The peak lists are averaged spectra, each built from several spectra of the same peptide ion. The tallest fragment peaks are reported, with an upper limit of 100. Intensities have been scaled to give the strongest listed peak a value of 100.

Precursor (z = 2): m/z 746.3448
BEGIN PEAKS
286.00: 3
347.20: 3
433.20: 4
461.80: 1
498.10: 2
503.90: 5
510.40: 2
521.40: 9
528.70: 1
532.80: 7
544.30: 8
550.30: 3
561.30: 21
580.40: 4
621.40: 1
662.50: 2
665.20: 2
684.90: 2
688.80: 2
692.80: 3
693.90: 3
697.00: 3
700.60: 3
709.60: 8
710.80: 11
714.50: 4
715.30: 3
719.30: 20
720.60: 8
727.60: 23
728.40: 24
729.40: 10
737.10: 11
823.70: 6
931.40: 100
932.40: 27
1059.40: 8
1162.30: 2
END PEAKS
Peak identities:
b3: 286.00
y10-H2O^2+: 521.40
y5 or b5: 561.30
y6: 662.50
y13^2+: 697.00
y7: 719.30
parent-H2O^2+: 737.10
y9: 931.40
y9 M+1: 932.40
Proposed sequence: VDAFQPDGTQSNGR
Posterior probability: 99%
Modifications: none
Intensity explained: 54%
Backbone bonds with an ion: 5 of 13
Protein: U2 snRNP component prp10 (prp10, Q10178)
Location: 160-173
Species: Schizosaccharomyces pombe

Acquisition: This one is from Schizosaccharomyces pombe. Tandem mass spectra were obtained by CID. Fragments were measured at unit resolution, so match them within 0.5 m/z.